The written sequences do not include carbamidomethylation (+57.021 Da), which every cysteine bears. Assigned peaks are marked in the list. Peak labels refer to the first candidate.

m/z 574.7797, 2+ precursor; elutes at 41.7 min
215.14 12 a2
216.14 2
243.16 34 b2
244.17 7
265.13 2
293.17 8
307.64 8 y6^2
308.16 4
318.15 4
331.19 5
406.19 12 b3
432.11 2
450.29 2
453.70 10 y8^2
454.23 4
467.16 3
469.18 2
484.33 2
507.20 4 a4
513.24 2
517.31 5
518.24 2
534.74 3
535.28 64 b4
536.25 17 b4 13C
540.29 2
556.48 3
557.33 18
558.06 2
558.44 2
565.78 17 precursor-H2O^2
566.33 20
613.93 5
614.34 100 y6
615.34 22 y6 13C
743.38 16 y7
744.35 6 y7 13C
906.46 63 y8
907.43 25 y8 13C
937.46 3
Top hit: IEYEPPSGTR
Assignment confidence: 0.99
Modifications: none
Chemical formula: C50H77N13O18
Monoisotopic mass: 1147.5510 Da
Explained intensity: 78%
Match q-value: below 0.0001
From protein: histidine--tRNA ligase (AB1Y20_017612, A0AB34JPY8)
Residues: 215-224
Taxon: Prymnesium parvum
Stretches of unproven order: I1-E2, P5-R10

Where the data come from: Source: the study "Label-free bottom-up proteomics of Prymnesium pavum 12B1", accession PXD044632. The biological source of the sample is Prymnesium parvum. Conditions of this sample: strain: 12B1; material: lyophilized cell pellet; extract: tryptic peptides (urea/SDS lysate). The digesting enzyme was trypsin. MS instrument: Orbitrap Fusion | fragmentation: CID. Fragment tolerance: 0.5 m/z.